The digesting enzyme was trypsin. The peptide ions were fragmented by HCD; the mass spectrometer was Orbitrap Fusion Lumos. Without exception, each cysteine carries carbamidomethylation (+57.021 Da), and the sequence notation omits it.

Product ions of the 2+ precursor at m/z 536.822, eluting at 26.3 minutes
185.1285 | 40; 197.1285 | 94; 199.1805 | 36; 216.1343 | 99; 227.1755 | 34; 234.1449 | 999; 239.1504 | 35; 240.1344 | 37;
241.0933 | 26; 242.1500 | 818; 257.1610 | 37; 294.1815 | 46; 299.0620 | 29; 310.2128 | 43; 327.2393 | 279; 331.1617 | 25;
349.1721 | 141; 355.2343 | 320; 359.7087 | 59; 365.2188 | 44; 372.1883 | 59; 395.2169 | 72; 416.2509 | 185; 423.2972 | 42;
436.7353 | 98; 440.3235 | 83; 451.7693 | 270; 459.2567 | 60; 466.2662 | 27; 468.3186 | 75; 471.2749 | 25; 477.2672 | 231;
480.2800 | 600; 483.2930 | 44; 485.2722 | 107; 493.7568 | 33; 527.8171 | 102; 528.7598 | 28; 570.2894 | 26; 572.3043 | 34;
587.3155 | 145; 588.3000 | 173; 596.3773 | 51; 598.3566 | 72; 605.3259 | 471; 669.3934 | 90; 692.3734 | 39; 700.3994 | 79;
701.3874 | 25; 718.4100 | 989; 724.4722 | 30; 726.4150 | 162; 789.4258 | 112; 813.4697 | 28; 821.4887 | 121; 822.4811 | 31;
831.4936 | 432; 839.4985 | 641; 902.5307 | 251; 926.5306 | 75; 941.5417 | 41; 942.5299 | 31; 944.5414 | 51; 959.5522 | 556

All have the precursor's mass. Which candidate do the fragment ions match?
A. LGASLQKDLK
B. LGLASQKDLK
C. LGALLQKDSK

It's C: LGALLQKDSK. Counting the matched b and y ions gives 8 for A, 8 for B and 19 for C.

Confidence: high, 99%
Fragment assignments: 234.1449 = y2; 349.1721 = y3; 477.2672 = y4; 605.3259 = y5; 718.4100 = y6; 359.7087 = y6^2; 831.4936 = y7; 416.2509 = y7^2; 902.5307 = y8; 451.7693 = y8^2; 959.5522 = y9; 480.2800 = y9^2; 242.1500 = b3; 355.2343 = b4; 468.3186 = b5; 596.3773 = b6; 724.4722 = b7; 839.4985 = b8; 926.5306 = b9; 216.1343 = y2-H2O; 331.1617 = y3-H2O; 459.2567 = y4-H2O; 587.3155 = y5-H2O; 588.3000 = y5-NH3; 700.3994 = y6-H2O; 701.3874 = y6-NH3; 941.5417 = y9-H2O; 942.5299 = y9-NH3; 471.2749 = y9-H2O^2; 821.4887 = b8-H2O; 327.2393 = a4; 440.3235 = a5; 527.8171 = precursor-H2O^2; 185.1285 = int(AL); 199.1805 = int(LL-CO); 227.1755 = int(LL); 257.1610 = int(QK); 372.1883 = int(QKD); 485.2722 = int(LQKD)